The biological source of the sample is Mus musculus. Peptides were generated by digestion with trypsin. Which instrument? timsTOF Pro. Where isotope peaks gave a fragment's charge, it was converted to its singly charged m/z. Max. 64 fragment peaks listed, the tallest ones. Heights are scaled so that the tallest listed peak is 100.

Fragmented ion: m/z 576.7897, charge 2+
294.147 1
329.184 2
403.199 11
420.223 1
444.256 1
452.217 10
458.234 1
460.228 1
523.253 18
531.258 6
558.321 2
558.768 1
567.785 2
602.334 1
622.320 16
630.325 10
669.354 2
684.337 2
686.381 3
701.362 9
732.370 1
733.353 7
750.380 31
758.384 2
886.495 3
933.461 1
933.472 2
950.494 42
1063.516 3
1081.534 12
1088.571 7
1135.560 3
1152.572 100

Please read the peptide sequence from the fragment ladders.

The neutral mass of the precursor (m/z 576.7897, 2+) is 1151.565 Da.

y series, reading in from the C-terminus, initial value water plus a proton (19.018):
y2 294.147: +275.129 = a gap that may be F + Q, or K + M(+15.99) (this step gives no order)
y4 452.217: +158.070 = a gap that may be A + S, or G + T (this step gives no order)
y5 523.253: +71.036 = A
y6 622.320: +99.067 = V
y7 750.380: +128.060 = Q
y? 950.494: +200.114 = a gap that may be L/I + S, or T + V (this step gives no order)
y? 1081.534: +131.040 = M
From the final y ion to the full peptide (MH+): 71.04 = A

The b ions, taken from the N-terminus, build up from a proton (1.007):
b? 403.199: +402.192 = a gap, not read here
b? 531.258: +128.059 = Q
b? 630.325: +99.067 = V
b? 701.362: +71.037 = A
b? 758.384: +57.022 = G
Beyond the last b ion, up to the whole peptide (MH+, less water): 376.18 = a gap, not read here

Given the precursor mass, the b ion at 758.384 and the y ion at 294.147 break bonds that are 101.05 apart: T

These steps get as far as AM{200.114}QVAGT{275.129}, leaving the gaps open.

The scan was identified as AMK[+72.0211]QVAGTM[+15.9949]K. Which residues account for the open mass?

200.114: K[+72.0211], 200.116 by calculation
275.129: M[+15.9949]K, 275.130 by calculation
Its calculated mass is 1151.568 Da, and the precursor gives 1151.565.

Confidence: high, 90%
Peak identities:
294.147 y_2
403.199 b_3
452.217 y_4
523.253 y_5
531.258 b_4
558.321 y_6-CH4SO
567.785 p-H2O^2
602.334 a_5
622.320 y_6
630.325 b_5
684.337 b_6-NH3
686.381 y_7-CH4SO
701.362 b_6
732.370 y_7-H2O
733.353 y_7-NH3
750.380 y_7
758.384 b_7
886.495 y_8-CH4SO
933.472 y_8-NH3
950.494 y_8
1063.516 y_9-H2O
1081.534 y_9
1152.572 p